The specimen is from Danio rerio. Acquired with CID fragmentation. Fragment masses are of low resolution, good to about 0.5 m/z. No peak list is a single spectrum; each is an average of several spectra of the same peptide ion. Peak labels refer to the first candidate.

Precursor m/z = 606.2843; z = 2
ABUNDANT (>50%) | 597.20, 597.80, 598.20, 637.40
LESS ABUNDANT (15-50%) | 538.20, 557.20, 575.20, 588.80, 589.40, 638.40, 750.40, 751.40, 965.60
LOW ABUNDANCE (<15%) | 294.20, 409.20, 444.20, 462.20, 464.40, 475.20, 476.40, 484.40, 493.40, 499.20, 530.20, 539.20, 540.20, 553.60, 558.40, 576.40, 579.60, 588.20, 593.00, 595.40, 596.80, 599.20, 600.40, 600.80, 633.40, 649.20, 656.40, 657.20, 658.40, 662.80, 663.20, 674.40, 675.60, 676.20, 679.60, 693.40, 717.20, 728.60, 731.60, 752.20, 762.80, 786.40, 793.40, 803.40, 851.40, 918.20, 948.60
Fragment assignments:
- 294.20: y2
- 409.20: y3
- 538.20: y4
- 637.40: y5
- 750.40: y6
- 851.40: y7
- 965.60: y8
- 462.20: b4
- 575.20: b5
- 674.40: b6
- 803.40: b7
- 444.20: b4-H2O
- 557.20: b5-H2O
- 656.40: b6-H2O
- 657.20: b6-NH3
- 786.40: b7-NH3
- 597.20: p-H2O^2
- 539.20: y4+i
- 638.40: y5+i
- 675.60: b6+i
Assignment: DMNTLVEDFK (prob. 0.99)
Modifications: none | Formula: C52H82N12O19S | Monoisotopic mass: 1210.5540 Da | Bond coverage: 7 of 9 | Residues whose order the peaks leave open: D1-M2, F9-K10